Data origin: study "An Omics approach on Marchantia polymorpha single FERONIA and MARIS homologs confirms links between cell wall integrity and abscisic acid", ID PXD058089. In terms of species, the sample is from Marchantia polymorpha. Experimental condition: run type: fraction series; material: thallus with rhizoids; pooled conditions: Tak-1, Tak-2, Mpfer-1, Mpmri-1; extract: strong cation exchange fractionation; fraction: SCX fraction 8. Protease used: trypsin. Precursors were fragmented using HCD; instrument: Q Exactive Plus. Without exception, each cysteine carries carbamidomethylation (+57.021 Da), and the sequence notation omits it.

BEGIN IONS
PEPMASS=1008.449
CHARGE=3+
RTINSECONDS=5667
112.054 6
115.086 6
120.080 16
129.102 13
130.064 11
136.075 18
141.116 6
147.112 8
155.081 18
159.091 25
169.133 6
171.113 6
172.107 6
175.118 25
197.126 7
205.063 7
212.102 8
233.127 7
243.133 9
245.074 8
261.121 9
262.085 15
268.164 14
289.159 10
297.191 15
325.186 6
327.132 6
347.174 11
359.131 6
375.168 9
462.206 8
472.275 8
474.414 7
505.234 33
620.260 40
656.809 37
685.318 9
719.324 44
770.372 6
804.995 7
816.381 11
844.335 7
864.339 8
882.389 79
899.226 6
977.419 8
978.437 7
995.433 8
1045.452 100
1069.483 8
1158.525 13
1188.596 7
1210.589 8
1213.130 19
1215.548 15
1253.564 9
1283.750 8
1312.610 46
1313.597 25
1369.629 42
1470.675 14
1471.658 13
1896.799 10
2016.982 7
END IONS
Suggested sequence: GM(ox)GLSMGTMIAGWDETGPGLYYVDSEGGR, near certain
Calculated monoisotopic mass: 3022.3147 Da | Source protein: Proteasome subunit beta (AXG93_4542s1530, A0A176W2G2) | Protein positions: 151-179 | Taxon: Marchantia polymorpha | Precursor neutral mass: 3022.325 Da | Order not fixed by the main ion series: G1-M2, S5-I10, A11-E15, S25-E26
Peak labels:
136.075: imm(Y)
155.081: internal-GP
159.091: imm(W)
171.113: internal-GL
175.118: y1
205.063: b2
212.102: internal-GPG
245.074: internal-DE
262.085: b3
268.164: internal-PGL
289.159: y3
325.186: internal-GPGL
327.132: internal-YY
347.174: a4
359.131: internal-GWD
375.168: b4
505.234: y5
620.260: y6
656.809: y12++
685.318: y13++
719.324: y7
864.339: b9-H2O
882.389: y8
977.419: b10-H2O
995.433: b10
1045.452: y9
1158.525: y10
1215.548: y11
1312.610: y12
1369.629: y13
1470.675: y14